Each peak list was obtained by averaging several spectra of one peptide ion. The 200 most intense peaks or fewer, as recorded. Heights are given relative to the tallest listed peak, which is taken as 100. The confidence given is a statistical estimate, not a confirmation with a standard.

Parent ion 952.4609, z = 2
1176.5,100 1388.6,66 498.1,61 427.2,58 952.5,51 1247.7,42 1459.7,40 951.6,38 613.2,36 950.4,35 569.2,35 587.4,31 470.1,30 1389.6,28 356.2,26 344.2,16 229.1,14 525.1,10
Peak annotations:
y9 950.4
y14 1388.6
y15 1459.7
b8 587.4
b3-NH3 229.1
b5-H2O 356.2
b6-H2O 427.2
b7-H2O 498.1
b8-H2O 569.2
y14 iso1 1389.6
Interpretation: TSGGAAAAAAPQASWGSLDSK, probability 60%; alternatively something unlisted, probability 40%

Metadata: The sample was prepared from Zea mays. Fragmentation method: HCD. MS2 resolution: low (0.5 m/z tolerance).